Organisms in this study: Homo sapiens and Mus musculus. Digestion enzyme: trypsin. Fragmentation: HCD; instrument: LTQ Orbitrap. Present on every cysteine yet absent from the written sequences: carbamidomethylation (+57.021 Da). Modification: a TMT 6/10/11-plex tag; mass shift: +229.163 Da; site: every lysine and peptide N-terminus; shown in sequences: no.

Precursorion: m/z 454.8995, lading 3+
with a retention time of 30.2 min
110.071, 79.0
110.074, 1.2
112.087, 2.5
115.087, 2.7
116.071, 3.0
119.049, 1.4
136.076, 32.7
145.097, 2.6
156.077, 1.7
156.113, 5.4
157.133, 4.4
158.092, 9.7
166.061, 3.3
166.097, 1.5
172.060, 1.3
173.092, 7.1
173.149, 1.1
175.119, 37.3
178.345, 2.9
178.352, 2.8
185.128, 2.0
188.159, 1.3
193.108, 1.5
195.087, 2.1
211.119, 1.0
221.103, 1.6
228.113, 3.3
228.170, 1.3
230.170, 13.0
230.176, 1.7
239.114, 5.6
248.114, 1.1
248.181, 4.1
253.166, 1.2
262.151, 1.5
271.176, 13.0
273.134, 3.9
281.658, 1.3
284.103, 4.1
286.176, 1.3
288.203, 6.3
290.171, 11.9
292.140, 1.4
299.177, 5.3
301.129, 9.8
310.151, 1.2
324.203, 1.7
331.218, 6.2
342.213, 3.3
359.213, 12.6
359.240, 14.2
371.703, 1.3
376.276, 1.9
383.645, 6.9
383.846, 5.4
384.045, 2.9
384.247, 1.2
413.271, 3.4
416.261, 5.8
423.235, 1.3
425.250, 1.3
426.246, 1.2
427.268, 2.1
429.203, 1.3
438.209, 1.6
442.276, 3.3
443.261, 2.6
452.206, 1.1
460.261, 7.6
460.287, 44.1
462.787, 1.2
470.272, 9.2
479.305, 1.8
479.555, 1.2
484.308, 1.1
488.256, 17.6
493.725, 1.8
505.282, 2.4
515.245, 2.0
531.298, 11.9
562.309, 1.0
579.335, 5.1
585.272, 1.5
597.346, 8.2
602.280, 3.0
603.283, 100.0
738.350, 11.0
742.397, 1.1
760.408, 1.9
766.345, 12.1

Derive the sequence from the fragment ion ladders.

For the precursor at m/z 454.8995 in charge state 3+, the neutral mass is 1361.677 Da.

Beginning at water plus a proton (19.018), read the y ions from the C-terminus:
y1 175.119: +156.101 = R
y2 288.203: +113.084 = L/I
y3 359.240: +71.037 = A
y4 460.287: +101.047 = T
y5 597.346: +137.059 = H
y6 760.408: +163.062 = Y
The gap from the last y ion to the whole peptide (MH+) is 602.28, which corresponds to an unassigned stretch

Series: b; read from: N-terminus; start: a proton (1.007):
b1 359.213: +358.206 = E with the terminal +229.16
b2 488.256: +129.043 = E
b3 603.283: +115.027 = D
b4 766.345: +163.062 = Y

The match is EEDYHTALR (calculated mass 1361.678 Da). The ladders do not distinguish L from I.

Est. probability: 99%
Peak identities: 175.119 (y1), 288.203 (y2), 359.240 (y3), 460.287 (y4), 597.346 (y5), 299.177 (y5++), 760.408 (y6), 359.213 (b1), 488.256 (b2), 603.283 (b3), 766.345 (b4), 452.206 (b5++), 158.092 (y1-NH3), 271.176 (y2-NH3), 342.213 (y3-NH3), 442.276 (y4-H2O), 443.261 (y4-NH3), 579.335 (y5-H2O), 290.171 (y5-H2O++), 742.397 (y6-H2O), 371.703 (y6-H2O++), 585.272 (b3-H2O), 493.725 (b6-H2O++), 331.218 (a1), 460.261 (a2), 738.350 (a4), 145.097 (internal TA-CO), 157.133 (internal AL-CO), 173.092 (internal TA), 185.128 (internal AL), 211.119 (internal HT-CO), 221.103 (internal HT-H2O), 239.114 (internal HT), 273.134 (internal YH-CO), 286.176 (internal TAL), 292.140 (internal HTA-H2O), 301.129 (internal YH), 310.151 (internal HTA), 423.235 (internal HTAL), 110.071 (immonium H), 112.087 (immonium R-NH3), 136.076 (immonium Y), 230.170 (whole tag)